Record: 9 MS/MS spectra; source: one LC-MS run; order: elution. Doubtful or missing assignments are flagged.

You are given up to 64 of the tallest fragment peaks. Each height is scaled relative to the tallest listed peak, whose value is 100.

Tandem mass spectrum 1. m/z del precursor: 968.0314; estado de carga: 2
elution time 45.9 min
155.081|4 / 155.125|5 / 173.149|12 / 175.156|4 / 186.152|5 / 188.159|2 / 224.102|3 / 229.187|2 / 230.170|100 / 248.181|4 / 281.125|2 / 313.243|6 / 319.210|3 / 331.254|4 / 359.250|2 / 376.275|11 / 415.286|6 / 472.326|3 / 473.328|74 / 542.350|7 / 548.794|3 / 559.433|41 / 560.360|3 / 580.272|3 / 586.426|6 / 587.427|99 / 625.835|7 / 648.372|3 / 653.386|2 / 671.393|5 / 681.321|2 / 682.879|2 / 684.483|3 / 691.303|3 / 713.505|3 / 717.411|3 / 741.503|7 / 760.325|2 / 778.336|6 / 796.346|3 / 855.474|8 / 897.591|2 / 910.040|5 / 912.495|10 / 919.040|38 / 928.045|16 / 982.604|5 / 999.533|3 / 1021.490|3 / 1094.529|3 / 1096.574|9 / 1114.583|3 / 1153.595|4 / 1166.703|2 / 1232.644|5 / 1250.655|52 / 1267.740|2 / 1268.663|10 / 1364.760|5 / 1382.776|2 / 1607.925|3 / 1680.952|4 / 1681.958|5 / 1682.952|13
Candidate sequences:
#1 (tmt)-K(tmt)PGPSGPSES(ph)PK(tmt) [0.95]
Labelled peaks:
155.081|4 = internal-PG / 155.125|5 = ? / 173.149|12 = ? / 175.156|4 = ? / 186.152|5 = ? / 188.159|2 = ? / 224.102|3 = ? / 229.187|2 = ? / 230.170|100 = tag ion / 248.181|4 = ? / 281.125|2 = ? / 313.243|6 = ? / 319.210|3 = ? / 331.254|4 = ? / 359.250|2 = y1-NH3 / 376.275|11 = y1 / 415.286|6 = ? / 472.326|3 = ? / 473.328|74 = y2 / 542.350|7 = y3-H3PO4 / 548.794|3 = y9-H3PO4 2+ / 559.433|41 = a1 / 560.360|3 = ? / 580.272|3 = ? / 586.426|6 = ? / 587.427|99 = b1 / 625.835|7 = y11-H3PO4 2+ / 648.372|3 = b9 2+ / 653.386|2 = ? / 671.393|5 = y4-H3PO4 / 681.321|2 = ? / 682.879|2 = b10-H3PO4 2+ / 684.483|3 = b2 / 691.303|3 = ? / 713.505|3 = a3 / 717.411|3 = ? / 741.503|7 = b3 / 760.325|2 = ? / 778.336|6 = ? / 796.346|3 = ? / 855.474|8 = y6-H3PO4 / 897.591|2 = ? / 910.040|5 = ? / 912.495|10 = y7-H3PO4 / 919.040|38 = parent-H3PO4 2+ / 928.045|16 = ? / 982.604|5 = b6 / 999.533|3 = y8-H3PO4 / 1021.490|3 = ? / 1094.529|3 = ? / 1096.574|9 = y9-H3PO4 / 1114.583|3 = ? / 1153.595|4 = y10-H3PO4 / 1166.703|2 = b8 / 1232.644|5 = ? / 1250.655|52 = y11-H3PO4 / 1267.740|2 = ? / 1268.663|10 = ? / 1364.760|5 = b10-H3PO4 / 1382.776|2 = ? / 1607.925|3 = ? / 1680.952|4 = ? / 1681.958|5 = ? / 1682.952|13 = ?

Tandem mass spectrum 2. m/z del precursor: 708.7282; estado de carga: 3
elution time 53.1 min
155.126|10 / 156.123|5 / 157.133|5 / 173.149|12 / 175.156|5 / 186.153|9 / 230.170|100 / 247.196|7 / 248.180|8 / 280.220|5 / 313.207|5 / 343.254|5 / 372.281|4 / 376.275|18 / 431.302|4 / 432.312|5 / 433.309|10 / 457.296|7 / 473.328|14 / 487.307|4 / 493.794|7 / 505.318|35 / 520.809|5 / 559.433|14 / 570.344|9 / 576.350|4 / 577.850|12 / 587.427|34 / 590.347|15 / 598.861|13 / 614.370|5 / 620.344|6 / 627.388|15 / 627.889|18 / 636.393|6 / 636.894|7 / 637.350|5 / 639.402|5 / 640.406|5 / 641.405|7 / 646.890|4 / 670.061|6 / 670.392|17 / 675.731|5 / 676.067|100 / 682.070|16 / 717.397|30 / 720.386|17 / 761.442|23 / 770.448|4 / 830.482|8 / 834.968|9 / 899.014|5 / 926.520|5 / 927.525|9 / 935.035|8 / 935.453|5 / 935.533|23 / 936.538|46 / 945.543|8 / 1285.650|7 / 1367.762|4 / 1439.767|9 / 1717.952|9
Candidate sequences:
#1 (tmt)-K(tmt)PS(ph)ASERLPDEK(tmt) [0.85]
#2 (tmt)-K(tmt)PSAS(ph)ERLPDEK(tmt) [0.15]
Too few site-determining ions to place the modification firmly.
Labelled peaks, taking the likeliest candidate:
155.126|10 = ? / 156.123|5 = ? / 157.133|5 = ? / 173.149|12 = ? / 175.156|5 = ? / 186.153|9 = ? / 230.170|100 = tag ion / 247.196|7 = ? / 248.180|8 = ? / 280.220|5 = ? / 313.207|5 = ? / 343.254|5 = ? / 372.281|4 = ? / 376.275|18 = y1 / 431.302|4 = ? / 432.312|5 = ? / 433.309|10 = ? / 457.296|7 = ? / 473.328|14 = ? / 487.307|4 = y2-H2O / 493.794|7 = y6 2+ / 505.318|35 = y2 / 520.809|5 = b6-H3PO4 2+ / 559.433|14 = a1 / 570.344|9 = ? / 576.350|4 = ? / 577.850|12 = ? / 587.427|34 = b1 / 590.347|15 = ? / 598.861|13 = b7-H3PO4 2+ / 614.370|5 = ? / 620.344|6 = y3 / 627.388|15 = ? / 627.889|18 = ? / 636.393|6 = ? / 636.894|7 = ? / 637.350|5 = y9 2+ / 639.402|5 = ? / 640.406|5 = ? / 641.405|7 = ? / 646.890|4 = ? / 670.061|6 = ? / 670.392|17 = ? / 675.731|5 = ? / 676.067|100 = parent-H3PO4 3+ / 682.070|16 = ? / 717.397|30 = y4 / 720.386|17 = y11-H3PO4 2+ / 761.442|23 = b10-H3PO4 2+ / 770.448|4 = ? / 830.482|8 = y5 / 834.968|9 = ? / 899.014|5 = ? / 926.520|5 = ? / 927.525|9 = ? / 935.035|8 = ? / 935.453|5 = ? / 935.533|23 = ? / 936.538|46 = ? / 945.543|8 = ? / 1285.650|7 = ? / 1367.762|4 = ? / 1439.767|9 = y11-H3PO4 / 1717.952|9 = ?

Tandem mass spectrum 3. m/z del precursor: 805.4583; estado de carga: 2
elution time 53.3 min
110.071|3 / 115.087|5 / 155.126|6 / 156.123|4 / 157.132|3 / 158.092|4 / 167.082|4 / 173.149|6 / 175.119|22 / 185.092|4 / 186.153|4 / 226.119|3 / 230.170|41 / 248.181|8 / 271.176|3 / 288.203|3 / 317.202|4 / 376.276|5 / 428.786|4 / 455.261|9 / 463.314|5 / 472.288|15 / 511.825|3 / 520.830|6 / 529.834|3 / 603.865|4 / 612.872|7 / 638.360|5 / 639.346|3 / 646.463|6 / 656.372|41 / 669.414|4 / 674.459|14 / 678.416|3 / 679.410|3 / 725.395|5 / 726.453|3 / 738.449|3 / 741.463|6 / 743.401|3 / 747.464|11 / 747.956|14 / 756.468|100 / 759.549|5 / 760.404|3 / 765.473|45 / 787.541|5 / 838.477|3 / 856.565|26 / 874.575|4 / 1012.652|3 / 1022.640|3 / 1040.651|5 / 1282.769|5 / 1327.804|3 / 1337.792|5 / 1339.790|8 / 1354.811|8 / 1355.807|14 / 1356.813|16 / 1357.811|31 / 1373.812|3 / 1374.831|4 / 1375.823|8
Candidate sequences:
#1 (tmt)-SK(tmt)LS(ph)PSPSLR [0.99]
Labelled peaks:
110.071|3 = ? / 115.087|5 = ? / 155.126|6 = ? / 156.123|4 = ? / 157.132|3 = ? / 158.092|4 = y1-NH3 / 167.082|4 = internal-PS-H2O / 173.149|6 = ? / 175.119|22 = y1 / 185.092|4 = internal-PS / 186.153|4 = ? / 226.119|3 = ? / 230.170|41 = tag ion / 248.181|8 = ? / 271.176|3 = y2-NH3 / 288.203|3 = y2 / 317.202|4 = b1 / 376.276|5 = ? / 428.786|4 = ? / 455.261|9 = y4-NH3 / 463.314|5 = ? / 472.288|15 = y4 / 511.825|3 = ? / 520.830|6 = b6-H3PO4 2+ / 529.834|3 = ? / 603.865|4 = ? / 612.872|7 = b8-H3PO4 2+ / 638.360|5 = y6-H2O / 639.346|3 = y6-NH3 / 646.463|6 = a2 / 656.372|41 = y6 / 669.414|4 = b9-H3PO4 2+ / 674.459|14 = b2 / 678.416|3 = ? / 679.410|3 = ? / 725.395|5 = y7-H3PO4 / 726.453|3 = ? / 738.449|3 = ? / 741.463|6 = ? / 743.401|3 = ? / 747.464|11 = ? / 747.956|14 = ? / 756.468|100 = parent-H3PO4 2+ / 759.549|5 = a3 / 760.404|3 = ? / 765.473|45 = ? / 787.541|5 = b3 / 838.477|3 = y8-H3PO4 / 856.565|26 = b4-H3PO4 / 874.575|4 = ? / 1012.652|3 = ? / 1022.640|3 = ? / 1040.651|5 = b6-H3PO4 / 1282.769|5 = ? / 1327.804|3 = ? / 1337.792|5 = ? / 1339.790|8 = ? / 1354.811|8 = ? / 1355.807|14 = ? / 1356.813|16 = ? / 1357.811|31 = ? / 1373.812|3 = ? / 1374.831|4 = ? / 1375.823|8 = ?

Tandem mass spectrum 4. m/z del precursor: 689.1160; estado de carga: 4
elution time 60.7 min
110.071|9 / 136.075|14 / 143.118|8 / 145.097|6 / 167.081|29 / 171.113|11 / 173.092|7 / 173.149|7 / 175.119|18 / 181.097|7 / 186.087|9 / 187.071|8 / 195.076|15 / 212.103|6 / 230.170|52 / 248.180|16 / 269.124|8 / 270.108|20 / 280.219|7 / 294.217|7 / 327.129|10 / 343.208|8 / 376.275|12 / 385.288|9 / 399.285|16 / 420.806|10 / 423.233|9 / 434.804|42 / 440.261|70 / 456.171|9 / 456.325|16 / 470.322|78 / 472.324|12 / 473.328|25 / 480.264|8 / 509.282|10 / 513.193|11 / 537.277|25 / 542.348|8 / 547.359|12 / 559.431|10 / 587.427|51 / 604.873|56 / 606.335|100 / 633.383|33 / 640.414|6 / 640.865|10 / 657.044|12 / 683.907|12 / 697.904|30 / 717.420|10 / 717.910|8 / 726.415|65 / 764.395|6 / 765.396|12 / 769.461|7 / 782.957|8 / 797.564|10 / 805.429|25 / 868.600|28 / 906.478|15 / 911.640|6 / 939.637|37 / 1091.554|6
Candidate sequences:
#1 (tmt)-K(tmt)PLAAPGDGEGLGQTAQPS(ph)PPAR [0.99]
Labelled peaks:
110.071|9 = ? / 136.075|14 = ? / 143.118|8 = internal-GL-CO / 145.097|6 = internal-TA-CO / 167.081|29 = ? / 171.113|11 = internal-GL / 173.092|7 = internal-TA / 173.149|7 = ? / 175.119|18 = y1 / 181.097|7 = ? / 186.087|9 = internal-GQ / 187.071|8 = internal-GE / 195.076|15 = ? / 212.103|6 = ? / 230.170|52 = tag ion / 248.180|16 = ? / 269.124|8 = ? / 270.108|20 = internal-PGD / 280.219|7 = ? / 294.217|7 = b1 2+ / 327.129|10 = internal-PGDG / 343.208|8 = y3 / 376.275|12 = ? / 385.288|9 = ? / 399.285|16 = b3 2+ / 420.806|10 = ? / 423.233|9 = y4-NH3 / 434.804|42 = b4 2+ / 440.261|70 = y4 / 456.171|9 = internal-PGDGE / 456.325|16 = ? / 470.322|78 = b5 2+ / 472.324|12 = ? / 473.328|25 = ? / 480.264|8 = ? / 509.282|10 = y5-H3PO4 / 513.193|11 = internal-PGDGEG / 537.277|25 = ? / 542.348|8 = ? / 547.359|12 = b7 2+ / 559.431|10 = a1 / 587.427|51 = b1 / 604.873|56 = b8 2+ / 606.335|100 = y6-H3PO4 / 633.383|33 = b9 2+ / 640.414|6 = ? / 640.865|10 = ? / 657.044|12 = ? / 683.907|12 = ? / 697.904|30 = b10 2+ / 717.420|10 = ? / 717.910|8 = ? / 726.415|65 = b11 2+ / 764.395|6 = ? / 765.396|12 = ? / 769.461|7 = ? / 782.957|8 = b12 2+ / 797.564|10 = b3 / 805.429|25 = y8-H3PO4 / 868.600|28 = b4 / 906.478|15 = y9-H3PO4 / 911.640|6 = a5 / 939.637|37 = b5 / 1091.554|6 = y11-H3PO4

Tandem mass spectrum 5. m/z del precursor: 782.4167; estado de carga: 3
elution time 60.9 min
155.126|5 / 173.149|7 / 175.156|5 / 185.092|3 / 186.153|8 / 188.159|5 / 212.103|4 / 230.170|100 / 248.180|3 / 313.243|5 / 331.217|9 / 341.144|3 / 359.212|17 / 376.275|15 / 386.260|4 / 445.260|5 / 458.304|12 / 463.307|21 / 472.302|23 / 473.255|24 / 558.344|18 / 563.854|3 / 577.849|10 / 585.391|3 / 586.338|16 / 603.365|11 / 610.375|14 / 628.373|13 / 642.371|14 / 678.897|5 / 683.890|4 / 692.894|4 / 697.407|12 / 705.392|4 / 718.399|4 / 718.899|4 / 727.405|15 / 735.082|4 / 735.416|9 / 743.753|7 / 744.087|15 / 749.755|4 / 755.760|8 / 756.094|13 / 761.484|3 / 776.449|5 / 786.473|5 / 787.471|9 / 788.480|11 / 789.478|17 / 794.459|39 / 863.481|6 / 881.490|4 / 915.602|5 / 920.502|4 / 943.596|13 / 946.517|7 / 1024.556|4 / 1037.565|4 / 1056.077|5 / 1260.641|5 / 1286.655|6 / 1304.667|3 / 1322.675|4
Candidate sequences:
#1 (tmt)-ENIK(tmt)PNETS(ph)PSFSK(tmt) [0.70]
#2 (tmt)-ENIK(tmt)PNET(ph)SPSFSK(tmt) [0.30]
Too few site-determining ions to place the modification firmly.
Labelled peaks, taking the likeliest candidate:
155.126|5 = ? / 173.149|7 = ? / 175.156|5 = ? / 185.092|3 = internal-PS / 186.153|8 = ? / 188.159|5 = ? / 212.103|4 = internal-PN / 230.170|100 = tag ion / 248.180|3 = ? / 313.243|5 = ? / 331.217|9 = a1 / 341.144|3 = internal-PNE / 359.212|17 = b1 / 376.275|15 = y1 / 386.260|4 = ? / 445.260|5 = a2 / 458.304|12 = ? / 463.307|21 = y2 / 472.302|23 = b4 2+ / 473.255|24 = b2 / 558.344|18 = a3 / 563.854|3 = ? / 577.849|10 = b6 2+ / 585.391|3 = internal-NIK(tmt) / 586.338|16 = b3 / 603.365|11 = ? / 610.375|14 = y3 / 628.373|13 = ? / 642.371|14 = b7 2+ / 678.897|5 = ? / 683.890|4 = b8-H2O 2+ / 692.894|4 = b8 2+ / 697.407|12 = y4 / 705.392|4 = ? / 718.399|4 = ? / 718.899|4 = ? / 727.405|15 = b9-H3PO4 2+ / 735.082|4 = ? / 735.416|9 = ? / 743.753|7 = ? / 744.087|15 = ? / 749.755|4 = parent-H3PO4 3+ / 755.760|8 = ? / 756.094|13 = ? / 761.484|3 = ? / 776.449|5 = y5-H2O / 786.473|5 = ? / 787.471|9 = ? / 788.480|11 = ? / 789.478|17 = ? / 794.459|39 = y5 / 863.481|6 = y6-H3PO4 / 881.490|4 = ? / 915.602|5 = a4 / 920.502|4 = ? / 943.596|13 = b4 / 946.517|7 = ? / 1024.556|4 = ? / 1037.565|4 = ? / 1056.077|5 = ? / 1260.641|5 = ? / 1286.655|6 = ? / 1304.667|3 = y10-H3PO4 / 1322.675|4 = ?

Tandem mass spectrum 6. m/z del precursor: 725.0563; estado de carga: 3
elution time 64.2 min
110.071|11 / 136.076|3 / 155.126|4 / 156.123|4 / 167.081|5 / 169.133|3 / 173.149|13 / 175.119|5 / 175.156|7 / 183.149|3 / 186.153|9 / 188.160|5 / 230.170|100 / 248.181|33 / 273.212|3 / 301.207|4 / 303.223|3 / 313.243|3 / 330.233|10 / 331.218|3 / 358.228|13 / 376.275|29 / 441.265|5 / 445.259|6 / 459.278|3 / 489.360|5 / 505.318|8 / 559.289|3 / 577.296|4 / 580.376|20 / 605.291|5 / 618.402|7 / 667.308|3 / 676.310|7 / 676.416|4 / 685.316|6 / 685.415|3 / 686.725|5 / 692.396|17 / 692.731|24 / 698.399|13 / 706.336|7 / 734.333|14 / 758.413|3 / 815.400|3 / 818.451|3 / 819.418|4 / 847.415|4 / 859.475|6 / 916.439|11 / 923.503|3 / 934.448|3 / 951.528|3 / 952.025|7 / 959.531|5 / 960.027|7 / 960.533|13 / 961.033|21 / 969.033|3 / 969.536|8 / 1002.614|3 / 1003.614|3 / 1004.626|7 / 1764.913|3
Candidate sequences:
#1 (tmt)-QSC(cam)ELS(ph)PSK(tmt)LEK(tmt) [0.95]
Labelled peaks:
110.071|11 = ? / 136.076|3 = ? / 155.126|4 = ? / 156.123|4 = ? / 167.081|5 = ? / 169.133|3 = ? / 173.149|13 = ? / 175.119|5 = ? / 175.156|7 = ? / 183.149|3 = ? / 186.153|9 = ? / 188.160|5 = ? / 230.170|100 = tag ion / 248.181|33 = ? / 273.212|3 = ? / 301.207|4 = ? / 303.223|3 = ? / 313.243|3 = ? / 330.233|10 = a1 / 331.218|3 = ? / 358.228|13 = b1 / 376.275|29 = y1 / 441.265|5 = ? / 445.259|6 = b2 / 459.278|3 = ? / 489.360|5 = ? / 505.318|8 = y2 / 559.289|3 = ? / 577.296|4 = a3 / 580.376|20 = y6 2+ / 605.291|5 = b3 / 618.402|7 = y3 / 667.308|3 = ? / 676.310|7 = ? / 676.416|4 = ? / 685.316|6 = ? / 685.415|3 = ? / 686.725|5 = ? / 692.396|17 = parent-H3PO4 3+ / 692.731|24 = parent-H3PO4 3+ M+1 / 698.399|13 = ? / 706.336|7 = a4 / 734.333|14 = b4 / 758.413|3 = ? / 815.400|3 = ? / 818.451|3 = ? / 819.418|4 = a5 / 847.415|4 = b5 / 859.475|6 = y11-H3PO4 2+ / 916.439|11 = b6-H3PO4 / 923.503|3 = ? / 934.448|3 = ? / 951.528|3 = ? / 952.025|7 = ? / 959.531|5 = ? / 960.027|7 = ? / 960.533|13 = ? / 961.033|21 = ? / 969.033|3 = ? / 969.536|8 = ? / 1002.614|3 = ? / 1003.614|3 = ? / 1004.626|7 = ? / 1764.913|3 = ?

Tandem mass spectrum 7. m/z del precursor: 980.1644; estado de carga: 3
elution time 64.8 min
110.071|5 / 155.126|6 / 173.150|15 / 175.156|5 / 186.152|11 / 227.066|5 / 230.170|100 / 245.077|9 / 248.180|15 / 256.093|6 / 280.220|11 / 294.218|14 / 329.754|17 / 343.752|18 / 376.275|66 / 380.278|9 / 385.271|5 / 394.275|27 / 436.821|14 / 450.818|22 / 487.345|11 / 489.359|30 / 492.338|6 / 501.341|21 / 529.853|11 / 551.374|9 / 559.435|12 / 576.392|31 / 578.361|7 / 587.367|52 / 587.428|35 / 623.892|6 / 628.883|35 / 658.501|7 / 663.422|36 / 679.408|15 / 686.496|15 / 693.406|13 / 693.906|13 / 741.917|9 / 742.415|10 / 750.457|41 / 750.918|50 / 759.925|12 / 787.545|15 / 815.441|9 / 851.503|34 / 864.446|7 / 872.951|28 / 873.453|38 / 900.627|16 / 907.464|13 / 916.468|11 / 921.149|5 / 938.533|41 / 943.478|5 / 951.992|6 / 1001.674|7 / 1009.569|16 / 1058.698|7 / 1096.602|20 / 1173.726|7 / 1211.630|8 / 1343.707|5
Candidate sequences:
#1 (tmt)-K(tmt)VTLTGDT(ph)EDEDSASTSSSLK(tmt) [0.99]
Labelled peaks:
110.071|5 = ? / 155.126|6 = ? / 173.150|15 = ? / 175.156|5 = ? / 186.152|11 = ? / 227.066|5 = internal-ED-H2O / 230.170|100 = tag ion / 245.077|9 = internal-ED / 248.180|15 = ? / 256.093|6 = ? / 280.220|11 = ? / 294.218|14 = b1 2+ / 329.754|17 = ? / 343.752|18 = b2 2+ / 376.275|66 = y1 / 380.278|9 = ? / 385.271|5 = b3-H2O 2+ / 394.275|27 = b3 2+ / 436.821|14 = ? / 450.818|22 = b4 2+ / 487.345|11 = ? / 489.359|30 = y2 / 492.338|6 = b5-H2O 2+ / 501.341|21 = b5 2+ / 529.853|11 = b6 2+ / 551.374|9 = ? / 559.435|12 = a1 / 576.392|31 = y3 / 578.361|7 = b7-H2O 2+ / 587.367|52 = b7 2+ / 587.428|35 = b1 / 623.892|6 = ? / 628.883|35 = b8-H3PO4 2+ / 658.501|7 = a2 / 663.422|36 = y4 / 679.408|15 = ? / 686.496|15 = b2 / 693.406|13 = b9-H3PO4 2+ / 693.906|13 = b9-H3PO4 2+ M+1 / 741.917|9 = ? / 742.415|10 = ? / 750.457|41 = y5 / 750.918|50 = b10-H3PO4 2+ / 759.925|12 = ? / 787.545|15 = b3 / 815.441|9 = b11-H3PO4 2+ / 851.503|34 = y6 / 864.446|7 = ? / 872.951|28 = b12-H3PO4 2+ / 873.453|38 = b12-H3PO4 2+ M+1 / 900.627|16 = b4 / 907.464|13 = ? / 916.468|11 = b13-H3PO4 2+ / 921.149|5 = ? / 938.533|41 = y7 / 943.478|5 = ? / 951.992|6 = b14-H3PO4 2+ / 1001.674|7 = b5 / 1009.569|16 = y8 / 1058.698|7 = b6 / 1096.602|20 = y9 / 1173.726|7 = b7 / 1211.630|8 = y10 / 1343.707|5 = ?

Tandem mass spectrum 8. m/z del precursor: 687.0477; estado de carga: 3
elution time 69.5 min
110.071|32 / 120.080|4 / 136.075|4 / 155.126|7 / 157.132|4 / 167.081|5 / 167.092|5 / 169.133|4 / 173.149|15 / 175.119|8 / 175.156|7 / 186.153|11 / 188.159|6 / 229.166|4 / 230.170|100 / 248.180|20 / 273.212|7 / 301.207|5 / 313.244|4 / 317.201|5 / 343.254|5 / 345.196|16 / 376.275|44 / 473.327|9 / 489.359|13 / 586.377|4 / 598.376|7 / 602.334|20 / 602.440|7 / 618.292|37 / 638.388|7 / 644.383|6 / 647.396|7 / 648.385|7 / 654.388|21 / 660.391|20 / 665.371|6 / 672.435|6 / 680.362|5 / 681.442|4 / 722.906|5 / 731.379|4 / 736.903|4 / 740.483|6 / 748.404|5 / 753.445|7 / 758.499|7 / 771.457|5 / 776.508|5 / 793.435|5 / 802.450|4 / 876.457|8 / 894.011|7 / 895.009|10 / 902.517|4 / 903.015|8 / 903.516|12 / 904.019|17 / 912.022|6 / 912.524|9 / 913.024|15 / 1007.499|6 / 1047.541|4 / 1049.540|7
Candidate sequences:
#1 (tmt)-DTGDLK(tmt)DSS(ph)LLK(tmt) [0.55]
#2 (tmt)-DTGDLK(tmt)DS(ph)SLLK(tmt) [0.45]
Too few site-determining ions to place the modification firmly.
Labelled peaks, taking the likeliest candidate:
110.071|32 = ? / 120.080|4 = ? / 136.075|4 = ? / 155.126|7 = ? / 157.132|4 = ? / 167.081|5 = ? / 167.092|5 = ? / 169.133|4 = ? / 173.149|15 = ? / 175.119|8 = ? / 175.156|7 = ? / 186.153|11 = ? / 188.159|6 = ? / 229.166|4 = ? / 230.170|100 = tag ion / 248.180|20 = ? / 273.212|7 = ? / 301.207|5 = ? / 313.244|4 = ? / 317.201|5 = a1 / 343.254|5 = ? / 345.196|16 = b1 / 376.275|44 = y1 / 473.327|9 = ? / 489.359|13 = y2 / 586.377|4 = internal-DLK(tmt) / 598.376|7 = ? / 602.334|20 = b7 2+ / 602.440|7 = y3 / 618.292|37 = b4 / 638.388|7 = ? / 644.383|6 = ? / 647.396|7 = ? / 648.385|7 = ? / 654.388|21 = parent-H3PO4 3+ / 660.391|20 = ? / 665.371|6 = ? / 672.435|6 = y8-H3PO4 2+ / 680.362|5 = b9-H3PO4 2+ / 681.442|4 = ? / 722.906|5 = ? / 731.379|4 = b5 / 736.903|4 = b10-H3PO4 2+ / 740.483|6 = ? / 748.404|5 = ? / 753.445|7 = ? / 758.499|7 = y5-H3PO4 / 771.457|5 = ? / 776.508|5 = ? / 793.435|5 = ? / 802.450|4 = ? / 876.457|8 = ? / 894.011|7 = ? / 895.009|10 = ? / 902.517|4 = ? / 903.015|8 = ? / 903.516|12 = ? / 904.019|17 = ? / 912.022|6 = ? / 912.524|9 = ? / 913.024|15 = ? / 1007.499|6 = ? / 1047.541|4 = ? / 1049.540|7 = ?

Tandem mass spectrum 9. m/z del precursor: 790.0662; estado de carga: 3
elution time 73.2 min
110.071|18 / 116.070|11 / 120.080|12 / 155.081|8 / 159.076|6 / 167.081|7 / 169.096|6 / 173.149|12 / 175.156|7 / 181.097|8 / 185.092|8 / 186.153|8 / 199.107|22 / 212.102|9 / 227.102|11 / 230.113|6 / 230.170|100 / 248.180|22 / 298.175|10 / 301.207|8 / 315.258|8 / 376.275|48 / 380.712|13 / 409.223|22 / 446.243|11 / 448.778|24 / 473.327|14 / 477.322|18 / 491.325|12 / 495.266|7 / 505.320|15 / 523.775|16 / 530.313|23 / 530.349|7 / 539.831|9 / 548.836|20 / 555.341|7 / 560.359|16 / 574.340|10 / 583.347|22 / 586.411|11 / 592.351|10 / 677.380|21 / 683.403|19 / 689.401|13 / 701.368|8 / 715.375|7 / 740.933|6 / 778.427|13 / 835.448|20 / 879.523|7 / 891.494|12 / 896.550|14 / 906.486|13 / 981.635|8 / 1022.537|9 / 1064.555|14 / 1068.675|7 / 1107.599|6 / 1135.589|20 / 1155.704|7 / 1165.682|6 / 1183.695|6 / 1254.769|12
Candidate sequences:
#1 (tmt)-ATQFTGATGAIMTTET(ph)TK(tmt) [0.80]
#2 (tmt)-ATQFTGATGAIMTT(ph)ETTK(tmt) [0.05]
#3 (tmt)-ATQFTGATGAIMT(ph)TETTK(tmt) [0.05]
Too few site-determining ions to place the modification firmly.
Labelled peaks, taking the likeliest candidate:
110.071|18 = ? / 116.070|11 = ? / 120.080|12 = F immonium / 155.081|8 = ? / 159.076|6 = ? / 167.081|7 = ? / 169.096|6 = ? / 173.149|12 = ? / 175.156|7 = ? / 181.097|8 = ? / 185.092|8 = ? / 186.153|8 = ? / 199.107|22 = ? / 212.102|9 = internal-TGA-H2O / 227.102|11 = ? / 230.113|6 = internal-TGA / 230.170|100 = tag ion / 248.180|22 = ? / 298.175|10 = ? / 301.207|8 = b1 / 315.258|8 = ? / 376.275|48 = y1 / 380.712|13 = ? / 409.223|22 = ? / 446.243|11 = ? / 448.778|24 = ? / 473.327|14 = ? / 477.322|18 = y2 / 491.325|12 = ? / 495.266|7 = ? / 505.320|15 = ? / 523.775|16 = ? / 530.313|23 = b3 / 530.349|7 = ? / 539.831|9 = ? / 548.836|20 = ? / 555.341|7 = ? / 560.359|16 = y3-H3PO4 / 574.340|10 = ? / 583.347|22 = ? / 586.411|11 = ? / 592.351|10 = ? / 677.380|21 = b4 / 683.403|19 = ? / 689.401|13 = y4-H3PO4 / 701.368|8 = ? / 715.375|7 = ? / 740.933|6 = ? / 778.427|13 = b5 / 835.448|20 = b6 / 879.523|7 = ? / 891.494|12 = y6-H3PO4 / 896.550|14 = ? / 906.486|13 = b7 / 981.635|8 = ? / 1022.537|9 = y7-H3PO4 / 1064.555|14 = b9 / 1068.675|7 = ? / 1107.599|6 = a10 / 1135.589|20 = b10 / 1155.704|7 = ? / 1165.682|6 = ? / 1183.695|6 = ? / 1254.769|12 = ?

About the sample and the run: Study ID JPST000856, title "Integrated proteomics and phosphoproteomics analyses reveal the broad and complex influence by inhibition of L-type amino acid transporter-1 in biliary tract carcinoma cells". This one is from Homo sapiens. Four biliary tract cancer cell lines were treated with the LAT1-specific inhibitor JPH203 to examine changes in protein expression and phosphorylation signalling. Treated and control samples of each cell line were labelled with tandem mass tags and analysed as whole proteome and as IMAC-enriched phosphoproteome, each labelled set split into several fractions. The sample: strain: HuCCT1; material: biliary tract cancer cells; extract: IMAC phosphopeptide enrichment. Protein cleavage by trypsin. What were the spectra measured on? Q Exactive.